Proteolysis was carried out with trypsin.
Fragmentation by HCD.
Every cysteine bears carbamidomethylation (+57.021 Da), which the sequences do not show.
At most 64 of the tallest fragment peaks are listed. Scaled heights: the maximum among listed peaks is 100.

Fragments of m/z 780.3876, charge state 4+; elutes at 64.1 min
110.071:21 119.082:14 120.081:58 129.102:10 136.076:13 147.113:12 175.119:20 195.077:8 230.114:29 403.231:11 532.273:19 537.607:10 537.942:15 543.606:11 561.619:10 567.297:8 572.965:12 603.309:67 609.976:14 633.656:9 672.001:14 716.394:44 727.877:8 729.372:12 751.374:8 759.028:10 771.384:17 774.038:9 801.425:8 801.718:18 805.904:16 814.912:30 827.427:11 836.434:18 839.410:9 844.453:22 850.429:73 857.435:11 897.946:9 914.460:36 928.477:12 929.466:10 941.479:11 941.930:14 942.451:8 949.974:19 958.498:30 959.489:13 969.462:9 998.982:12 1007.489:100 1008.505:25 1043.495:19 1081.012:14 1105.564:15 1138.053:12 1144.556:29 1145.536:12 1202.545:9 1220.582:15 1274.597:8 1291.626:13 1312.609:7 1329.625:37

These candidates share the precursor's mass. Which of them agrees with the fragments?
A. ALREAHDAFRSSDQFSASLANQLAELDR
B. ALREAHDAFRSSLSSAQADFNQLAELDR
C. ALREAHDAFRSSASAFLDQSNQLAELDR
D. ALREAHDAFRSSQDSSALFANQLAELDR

Option: B; peptide: ALREAHDAFRSSLSSAQADFNQLAELDR.

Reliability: 99%
Peaks accounted for: 1007.49 is b19++, 850.43 is b16++, 603.31 is y5, 120.08 is immonium F, 716.39 is y6, 914.46 is b17++, 814.91 is b15++, 958.50 is y8, 844.45 is y7, 110.07 is immonium H, 175.12 is y1, 949.97 is b18++, 532.27 is y4, 801.72 is b22+++, 771.38 is b14++, 805.90 is b15-H2O++, 1220.58 is y10, 1105.56 is y9, 672.00 is b19+++, 609.98 is b17+++, 1081.01 is b20++, 1291.63 is y11, 998.98 is b19-NH3++, 1138.05 is b21++, 827.43 is y7-NH3, 403.23 is y3, 543.61 is b15+++, 941.48 is y8-NH3, 759.03 is b21+++, 839.41 is b23+++, 633.66 is b18+++, 1274.60 is y11-NH3, 567.30 is b16+++, 727.88 is b13++